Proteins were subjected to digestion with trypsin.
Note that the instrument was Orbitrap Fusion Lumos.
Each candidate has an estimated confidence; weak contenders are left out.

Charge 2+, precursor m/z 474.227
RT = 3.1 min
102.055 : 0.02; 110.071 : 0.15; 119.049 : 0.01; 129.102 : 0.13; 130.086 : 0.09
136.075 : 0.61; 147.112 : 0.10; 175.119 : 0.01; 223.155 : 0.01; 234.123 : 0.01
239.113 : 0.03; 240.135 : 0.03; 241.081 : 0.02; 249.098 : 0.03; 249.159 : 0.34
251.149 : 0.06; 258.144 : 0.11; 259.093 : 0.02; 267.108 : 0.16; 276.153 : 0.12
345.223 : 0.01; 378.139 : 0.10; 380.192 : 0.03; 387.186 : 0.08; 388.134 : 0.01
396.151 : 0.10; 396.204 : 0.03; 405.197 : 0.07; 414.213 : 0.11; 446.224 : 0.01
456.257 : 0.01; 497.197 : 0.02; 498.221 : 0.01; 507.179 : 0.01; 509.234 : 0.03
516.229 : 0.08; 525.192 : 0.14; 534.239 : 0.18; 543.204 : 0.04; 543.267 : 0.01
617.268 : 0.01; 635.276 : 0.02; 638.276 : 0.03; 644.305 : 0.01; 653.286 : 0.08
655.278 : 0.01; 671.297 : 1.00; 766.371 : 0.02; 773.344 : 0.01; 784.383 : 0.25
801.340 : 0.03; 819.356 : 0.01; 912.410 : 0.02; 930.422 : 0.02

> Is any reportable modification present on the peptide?
None.

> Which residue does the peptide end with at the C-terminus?
K = lysine.

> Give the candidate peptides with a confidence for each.
- YLHEEEK, firm, 99%

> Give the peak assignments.
147.11 [y1 +K], 276.15 [y2 +E], 405.20 [y3 +E], 534.24 [y4 +E], 671.30 [y5 +H], 784.38 [y6 +L], 414.21 [b3 +YLH], 801.34 [b6 +EEE], 129.10 [y1-H2O], 130.09 [y1-NH3], 258.14 [y2-H2O], 387.19 [y3-H2O], 516.23 [y4-H2O], 653.29 [y5-H2O], 766.37 [y6-H2O], 396.20 [b3-H2O], 249.16 [a2], 773.34 [a6], 223.16 [internal LH-CO], 239.11 [internal HE-CO], 241.08 [internal EE-H2O], 249.10 [internal HE-H2O], 251.15 [internal LH], 259.09 [internal EE], 267.11 [internal HE], 378.14 [internal HEE-H2O], 380.19 [internal LHE], 388.13 [internal EEE], 396.15 [internal HEE], 509.23 [internal LHEE], 525.19 [internal HEEE], 102.06 [E immonium], 110.07 [H immonium], 136.08 [Y immonium]